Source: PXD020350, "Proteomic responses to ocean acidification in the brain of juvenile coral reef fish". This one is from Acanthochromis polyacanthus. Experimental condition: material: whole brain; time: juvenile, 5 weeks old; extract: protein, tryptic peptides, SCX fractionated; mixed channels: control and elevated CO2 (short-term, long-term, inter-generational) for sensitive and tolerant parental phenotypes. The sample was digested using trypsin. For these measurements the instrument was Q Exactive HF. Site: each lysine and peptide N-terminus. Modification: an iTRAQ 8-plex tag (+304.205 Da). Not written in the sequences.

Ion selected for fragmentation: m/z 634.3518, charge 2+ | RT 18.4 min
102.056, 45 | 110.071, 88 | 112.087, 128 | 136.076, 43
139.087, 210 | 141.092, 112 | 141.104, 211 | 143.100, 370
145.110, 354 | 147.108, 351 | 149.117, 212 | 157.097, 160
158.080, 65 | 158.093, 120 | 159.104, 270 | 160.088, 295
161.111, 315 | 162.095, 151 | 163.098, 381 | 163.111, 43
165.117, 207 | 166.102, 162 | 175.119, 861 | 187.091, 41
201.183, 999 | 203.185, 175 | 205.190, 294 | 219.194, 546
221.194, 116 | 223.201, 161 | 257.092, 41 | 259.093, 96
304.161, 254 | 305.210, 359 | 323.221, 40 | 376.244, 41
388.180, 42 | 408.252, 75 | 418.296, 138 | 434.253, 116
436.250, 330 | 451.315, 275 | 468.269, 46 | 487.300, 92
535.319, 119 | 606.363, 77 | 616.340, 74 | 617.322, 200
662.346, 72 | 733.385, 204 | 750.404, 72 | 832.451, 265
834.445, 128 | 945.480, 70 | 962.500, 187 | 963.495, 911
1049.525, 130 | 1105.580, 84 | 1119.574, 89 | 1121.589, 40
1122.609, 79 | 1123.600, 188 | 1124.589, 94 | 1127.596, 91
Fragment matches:
mz,ion
175.12,y1 +R
304.16,y2 +E
662.35,y6
733.39,y7 +A
832.45,y8 +V
436.25,b1 +M
535.32,b2 +V
606.36,b3 +A
750.40,b5 +SG
158.09,y1-NH3
388.18,y3-NH3
408.25,a1
102.06,imm E
112.09,imm R-NH3
305.21,intact tag
Putative peptide: MVASGLTER - secure, 99%
PTMs: only the fixed ones
Chemical formula: C46[13C]7H94N15[15N]O17S
Bonds covered: 6 of 8
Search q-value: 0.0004
Source protein: ATP-binding cassette sub-family F member 2 (A0A3Q1FAB2)
Location: 361-369
Species: Acanthochromis polyacanthus
Neutral mass: 1266.689 Da
Residues whose order the peaks leave open: S4-G5, L6-T7